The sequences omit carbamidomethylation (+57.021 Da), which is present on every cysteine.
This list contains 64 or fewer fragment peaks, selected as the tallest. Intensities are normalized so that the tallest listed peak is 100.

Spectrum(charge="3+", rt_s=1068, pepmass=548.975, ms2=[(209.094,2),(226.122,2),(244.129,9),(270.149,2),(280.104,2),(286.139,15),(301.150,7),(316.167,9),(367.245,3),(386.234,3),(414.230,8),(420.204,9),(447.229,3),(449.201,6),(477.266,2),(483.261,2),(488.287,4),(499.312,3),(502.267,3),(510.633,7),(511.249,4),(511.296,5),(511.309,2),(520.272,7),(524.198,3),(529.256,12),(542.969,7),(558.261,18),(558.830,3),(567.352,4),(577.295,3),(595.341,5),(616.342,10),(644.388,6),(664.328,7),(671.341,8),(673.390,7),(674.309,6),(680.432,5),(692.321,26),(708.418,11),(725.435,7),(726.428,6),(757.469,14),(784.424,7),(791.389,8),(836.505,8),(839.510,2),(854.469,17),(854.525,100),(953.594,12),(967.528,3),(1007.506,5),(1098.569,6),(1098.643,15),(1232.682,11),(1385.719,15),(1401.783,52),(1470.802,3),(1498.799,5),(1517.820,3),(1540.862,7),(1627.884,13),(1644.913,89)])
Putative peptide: DKGLDYVPLRPMLK (confidence 0.99)
Elemental formula: C75H125N19O20S
Calculated mass: 1643.9069 Da
Matched intensity: 67%
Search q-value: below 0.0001
Protein: UDP-N-acetylmuramoylalanine--D-glutamate ligase (murD, B2UPV8)
Position in protein: 341-354
Neutral mass: 1643.903 Da
Ion assignments:
- 244.129: b2
- 286.139: internal GLD
- 301.150: b3
- 367.245: internal PLR
- 414.230: b4
- 449.201: internal GLDY
- 488.287: y4
- 510.633: y13³⁺
- 511.249: b5-H2O
- 529.256: b5
- 542.969: precursor-H2O³⁺
- 558.830: y9²⁺
- 616.342: y10²⁺
- 644.388: y5
- 664.328: a6
- 674.309: b6-H2O
- 692.321: b6
- 708.418: internal PLRPML
- 757.469: y6
- 791.389: b7
- 854.525: y7
- 953.594: y8
- 1385.719: b12
- 1401.783: y12
- 1470.802: a13
- 1498.799: b13
- 1644.913: precursor

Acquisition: Sample from Akkermansia muciniphila ATCC BAA-835. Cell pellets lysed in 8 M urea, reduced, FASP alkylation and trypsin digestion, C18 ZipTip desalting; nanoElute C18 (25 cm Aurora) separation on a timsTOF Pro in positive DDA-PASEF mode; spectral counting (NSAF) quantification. Sample details: strain: ATCC BAA-835; treatment: monoculture; medium: BHI base medium; material: cell pellet; time: 24 h. Peptides were produced with trypsin as the protease. Acquisition instrument: timsTOF Pro.